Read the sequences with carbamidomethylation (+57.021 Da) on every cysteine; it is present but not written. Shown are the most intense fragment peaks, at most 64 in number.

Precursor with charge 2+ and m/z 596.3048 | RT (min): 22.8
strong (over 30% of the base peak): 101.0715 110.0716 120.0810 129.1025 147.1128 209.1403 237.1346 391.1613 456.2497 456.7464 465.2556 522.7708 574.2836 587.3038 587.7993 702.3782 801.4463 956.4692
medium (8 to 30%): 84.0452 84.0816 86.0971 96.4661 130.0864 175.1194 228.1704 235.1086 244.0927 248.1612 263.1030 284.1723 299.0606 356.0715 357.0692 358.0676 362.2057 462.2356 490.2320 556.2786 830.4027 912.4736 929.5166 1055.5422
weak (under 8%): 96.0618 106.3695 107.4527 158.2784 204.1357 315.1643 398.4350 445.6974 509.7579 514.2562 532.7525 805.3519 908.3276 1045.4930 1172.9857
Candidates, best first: {"FDQVKPDNTK": "99%"}
Mods: none
Formula: C52H82N14O18
Error: +1.6 ppm
Share of listed intensity explained: 71%
Neutral mass: 1190.595 Da
Stretches of unproven order: P6-D7
Peaks accounted for:
84.0452 → immonium Q-NH3
84.0816 → immonium K-NH3
101.0715 → immonium Q
120.0810 → immonium F
129.1025 → y1-H2O
130.0864 → y1-NH3
147.1128 → y1
228.1704 → int(VK)
235.1086 → a2
244.0927 → int(DQ)
248.1612 → y2
263.1030 → b2
362.2057 → y3
391.1613 → b3
456.2497 → y8-H2O^2
456.7464 → y8-NH3^2
462.2356 → a4
465.2556 → y8^2
490.2320 → b4
514.2562 → y9-NH3^2
522.7708 → y9^2
556.2786 → y5-H2O
574.2836 → y5
587.3038 → prec-H2O^2
702.3782 → y6
801.4463 → y7
830.4027 → b7
912.4736 → y8-NH3
929.5166 → y8
1045.4930 → b9

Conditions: Species in the dataset: Caenorhabditis briggsae and Pristionchus pacificus. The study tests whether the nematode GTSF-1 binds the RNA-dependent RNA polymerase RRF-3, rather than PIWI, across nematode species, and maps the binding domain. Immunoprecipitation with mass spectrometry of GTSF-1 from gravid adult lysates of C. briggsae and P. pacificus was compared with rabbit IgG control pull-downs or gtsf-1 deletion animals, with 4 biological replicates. Recorded for this sample: material: whole animals (gravid adults); genotype: wild type; treatment: IgG control (rabbit IgG); time: adult; extract: immunoprecipitation. Protease: trypsin. MS2 spectra: HCD, acquired on Q Exactive Plus.